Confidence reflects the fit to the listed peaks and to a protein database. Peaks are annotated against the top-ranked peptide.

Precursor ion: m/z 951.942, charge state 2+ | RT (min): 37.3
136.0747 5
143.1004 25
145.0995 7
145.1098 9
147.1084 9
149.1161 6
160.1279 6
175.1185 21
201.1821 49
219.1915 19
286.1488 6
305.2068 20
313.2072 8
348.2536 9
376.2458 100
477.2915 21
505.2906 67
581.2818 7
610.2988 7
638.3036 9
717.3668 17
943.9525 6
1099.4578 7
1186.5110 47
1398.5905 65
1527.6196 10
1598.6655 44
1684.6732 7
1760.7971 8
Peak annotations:
- y1, 175.12
- y4, 581.28
- y5, 638.30
- y9, 1099.46
- y10, 1186.51
- y12, 1398.59
- y13, 1527.62
- b1, 376.25
- b2, 505.29
- b4, 717.37
- y2-17, 286.15
- a1, 348.25
- a2, 477.29
Candidates:
* [iTRAQ8plex]-AEPDSGPC[Carbamidomethyl]FGMFQR [90%]
PTMs: an iTRAQ 8-plex tag on the N-terminus and carbamidomethylation on C8
Chemical formula: C75[13C]7H123N22[15N]O25S2
Calculated mass: 1901.8707 Da
Intensity explained: 62%
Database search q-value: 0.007
Residues whose order the peaks leave open: P3-D4, G6-F9, M11-Q13

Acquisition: The peptides result from digestion with trypsin. Instrument = Q Exactive.